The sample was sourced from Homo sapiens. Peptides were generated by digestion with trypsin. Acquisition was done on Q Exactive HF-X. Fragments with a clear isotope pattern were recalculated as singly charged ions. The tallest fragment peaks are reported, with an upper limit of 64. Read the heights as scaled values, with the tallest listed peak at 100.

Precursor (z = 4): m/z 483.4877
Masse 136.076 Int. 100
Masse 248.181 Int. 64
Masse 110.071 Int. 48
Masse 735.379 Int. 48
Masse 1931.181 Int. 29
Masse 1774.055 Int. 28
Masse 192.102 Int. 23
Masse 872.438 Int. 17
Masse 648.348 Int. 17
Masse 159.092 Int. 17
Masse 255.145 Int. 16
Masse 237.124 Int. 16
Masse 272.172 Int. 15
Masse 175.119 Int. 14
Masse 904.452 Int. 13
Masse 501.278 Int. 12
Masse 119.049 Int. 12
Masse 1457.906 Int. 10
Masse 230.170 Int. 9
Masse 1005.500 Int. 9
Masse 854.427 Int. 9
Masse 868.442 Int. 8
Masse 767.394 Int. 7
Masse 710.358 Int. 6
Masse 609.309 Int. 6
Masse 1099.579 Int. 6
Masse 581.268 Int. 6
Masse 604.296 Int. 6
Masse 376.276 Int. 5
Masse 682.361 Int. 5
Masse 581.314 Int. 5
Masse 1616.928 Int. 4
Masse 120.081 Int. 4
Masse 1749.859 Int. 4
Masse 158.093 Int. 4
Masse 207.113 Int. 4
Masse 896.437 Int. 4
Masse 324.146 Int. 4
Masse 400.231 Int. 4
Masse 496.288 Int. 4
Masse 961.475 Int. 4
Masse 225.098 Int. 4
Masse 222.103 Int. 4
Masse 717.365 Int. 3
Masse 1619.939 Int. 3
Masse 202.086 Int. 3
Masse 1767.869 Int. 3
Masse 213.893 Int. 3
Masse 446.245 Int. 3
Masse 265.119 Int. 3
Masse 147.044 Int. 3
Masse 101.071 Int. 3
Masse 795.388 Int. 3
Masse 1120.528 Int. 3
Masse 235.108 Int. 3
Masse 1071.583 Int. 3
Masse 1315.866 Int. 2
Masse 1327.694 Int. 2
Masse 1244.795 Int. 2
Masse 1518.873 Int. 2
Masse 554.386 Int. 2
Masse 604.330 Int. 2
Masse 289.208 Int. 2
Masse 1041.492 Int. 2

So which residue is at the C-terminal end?
Arginine (R)

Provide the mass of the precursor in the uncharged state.
Mass (neutral) 1929.922 Da, computed as (m/z − 1.00728) × 4.

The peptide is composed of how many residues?
13 residues.

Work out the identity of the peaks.
y(1) +R: 175.119
y(2) +P: 272.172
y(3) +Q: 400.231
y(4) +T: 501.278
y(5) +F: 648.348
y(6) +S: 735.379
y(7) +H: 872.438
y(1)-NH3: 158.093
y(2)-NH3: 255.145
y(6)-H2O: 717.365
y(7)-H2O: 854.427
b(6)-H2O: 1041.492
internal SF-CO: 207.113
internal HS: 225.098
internal SF: 235.108
internal TY-CO: 237.124
internal TY: 265.119
internal WH: 324.146
imm Q: 101.071
imm H: 110.071
imm F: 120.081
imm Y: 136.076
imm W: 159.092
intact tag: 230.170

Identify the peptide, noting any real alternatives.
- (+229.16)-YTYSEWHSFTQPR: confident

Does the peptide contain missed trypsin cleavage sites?
No missed sites.

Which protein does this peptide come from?
Desmocollin-2 (DSC2, Q02487), residues 821 to 833; number of other genes with the same peptide: 1.

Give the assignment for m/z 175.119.
mz=175.119; ion=y(1); description=the last residue (R), charge 1+

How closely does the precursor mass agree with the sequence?
Referenced to the computed m/z of 483.4876, the error is +0.2 ppm.